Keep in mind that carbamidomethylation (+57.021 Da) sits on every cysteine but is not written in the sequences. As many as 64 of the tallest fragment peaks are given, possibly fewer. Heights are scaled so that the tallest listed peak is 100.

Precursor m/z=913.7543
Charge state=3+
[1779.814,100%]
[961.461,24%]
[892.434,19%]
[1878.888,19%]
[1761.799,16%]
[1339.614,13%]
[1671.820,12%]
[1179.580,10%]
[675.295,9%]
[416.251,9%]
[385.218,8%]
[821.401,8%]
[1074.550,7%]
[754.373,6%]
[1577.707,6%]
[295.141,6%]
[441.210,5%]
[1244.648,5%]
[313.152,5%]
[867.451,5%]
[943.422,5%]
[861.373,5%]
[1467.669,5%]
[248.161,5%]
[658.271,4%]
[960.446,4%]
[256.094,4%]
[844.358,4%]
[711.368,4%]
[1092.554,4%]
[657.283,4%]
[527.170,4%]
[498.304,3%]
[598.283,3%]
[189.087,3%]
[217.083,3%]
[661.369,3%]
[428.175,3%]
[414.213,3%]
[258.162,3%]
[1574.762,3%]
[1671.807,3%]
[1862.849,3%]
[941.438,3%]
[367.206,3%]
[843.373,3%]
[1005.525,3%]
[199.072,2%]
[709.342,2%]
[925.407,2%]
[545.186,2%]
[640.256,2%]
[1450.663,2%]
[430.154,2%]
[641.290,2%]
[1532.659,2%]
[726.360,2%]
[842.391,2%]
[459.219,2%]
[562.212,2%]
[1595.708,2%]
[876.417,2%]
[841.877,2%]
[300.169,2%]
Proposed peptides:
1. DTGSSNLWVPSQQCSSIACYLHTK, probability 0.99
Elemental formula: C116H179N33O40S2 | Monoisotopic mass: 2738.2429 Da | Precursor mass error: -0.6 ppm | Matched intensity: 74% | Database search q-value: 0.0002 | Protein: Peptidase A1 domain-containing protein (BJF96_g4159, A0A2J8CLK8) | Residues: 102-125 | Species: Verticillium dahliae | Specificity: one end was not made by the enzyme | Residues the ladder does not order: D1-T2, G3-N6, T23-K24
Interpreted peaks: y2 (248.161) | y3 (385.218) | y4 (498.304) | y5 (661.369) | y6 (821.401) | y7 (892.434) | y8 (1005.525) | y9 (1092.554) | y10 (1179.580) | y11 (1339.614) | y12 (1467.669) | y13 (1595.708) | y14²⁺ (841.877) | y15 (1779.814) | y16 (1878.888) | b2 (217.083) | b6 (562.212) | b7 (675.295) | b8 (861.373) | b9 (960.446) | y3-H2O (367.206) | y9-H2O (1074.550) | y12-NH3 (1450.663) | y13-H2O (1577.707) | y15-H2O (1761.799) | b2-H2O (199.072) | b3-H2O (256.094) | b5-H2O (430.154) | b6-NH3 (545.186) | b7-H2O (657.283) | b7-NH3 (658.271) | b8-H2O (843.373) | b8-NH3 (844.358) | b9-NH3 (943.422) | a2 (189.087) | PSQ-H2O internal (295.141) | LW internal (300.169) | PSQ internal (313.152) | NLW internal (414.213) | PSQQ internal (441.210)

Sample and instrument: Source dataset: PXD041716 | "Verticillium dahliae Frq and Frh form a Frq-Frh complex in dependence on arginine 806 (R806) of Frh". Organism of origin: Verticillium dahliae JR2. Recorded for this sample: strain: JR2; material: mycelium; medium: simulated xylem medium; time: 2 days; extract: GFP pull-down eluate. Proteolysis: trypsin. Analysis was carried out on Q Exactive HF. Peaks come from MaxQuant's processed lists, in which most multiply charged fragments are given as 1+.